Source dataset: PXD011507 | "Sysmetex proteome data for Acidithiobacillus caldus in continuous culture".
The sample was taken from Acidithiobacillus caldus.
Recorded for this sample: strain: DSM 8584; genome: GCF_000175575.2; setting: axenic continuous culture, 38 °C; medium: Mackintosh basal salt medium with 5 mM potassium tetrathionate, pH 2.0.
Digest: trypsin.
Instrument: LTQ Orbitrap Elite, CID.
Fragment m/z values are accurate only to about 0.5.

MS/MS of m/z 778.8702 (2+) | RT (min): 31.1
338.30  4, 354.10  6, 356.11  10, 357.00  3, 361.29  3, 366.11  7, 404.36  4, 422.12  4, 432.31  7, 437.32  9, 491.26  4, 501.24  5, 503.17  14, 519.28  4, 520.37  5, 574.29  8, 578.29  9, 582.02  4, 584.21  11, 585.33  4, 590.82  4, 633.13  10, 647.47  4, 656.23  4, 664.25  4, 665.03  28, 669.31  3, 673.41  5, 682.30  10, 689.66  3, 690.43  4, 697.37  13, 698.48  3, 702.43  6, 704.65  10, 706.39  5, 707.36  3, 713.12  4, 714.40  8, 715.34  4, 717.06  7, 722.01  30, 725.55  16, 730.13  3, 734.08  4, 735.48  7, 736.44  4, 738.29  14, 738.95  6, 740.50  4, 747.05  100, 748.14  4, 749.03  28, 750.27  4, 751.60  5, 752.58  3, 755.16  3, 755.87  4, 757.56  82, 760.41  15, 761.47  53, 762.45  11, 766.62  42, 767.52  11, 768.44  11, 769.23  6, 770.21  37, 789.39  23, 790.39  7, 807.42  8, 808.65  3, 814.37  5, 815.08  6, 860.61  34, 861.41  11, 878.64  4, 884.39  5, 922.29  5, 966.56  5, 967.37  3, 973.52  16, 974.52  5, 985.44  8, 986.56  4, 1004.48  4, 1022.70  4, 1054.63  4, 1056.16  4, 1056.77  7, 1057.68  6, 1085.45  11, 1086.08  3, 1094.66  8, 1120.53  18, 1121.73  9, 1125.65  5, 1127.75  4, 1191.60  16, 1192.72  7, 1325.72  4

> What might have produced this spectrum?
1) (+43.01)-ANHAM(+15.99)IASQAAAEGR (85%)

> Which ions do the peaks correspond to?
770.21 -> parent-H2O^2 | 860.61 -> y9 | 722.01 -> y14^2 | 665.03 -> y13^2 | 789.39 -> y8 | 1120.53 -> y11 | 973.52 -> y10 | 1191.60 -> y12 | 503.17 -> y5 | 697.37 -> b6 | 768.44 -> b7 | 584.21 -> b5 | 437.32 -> b4 | 574.29 -> y6 | 432.31 -> y4 | 1192.72 -> y12 M+1 | 366.11 -> b3 | 790.39 -> y8 M+1 | 702.43 -> y7 | 974.52 -> y10 M+1 | 1125.65 -> b11 | 585.33 -> b5 M+1 | 1325.72 -> b13 | 1054.63 -> b10 | 698.48 -> b6 M+1 | 669.31 -> a6 | 361.29 -> y3

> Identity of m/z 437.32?
At m/z 437.32 the ion is b4, which denotes the first 4 residues (ANHA), charge 1+.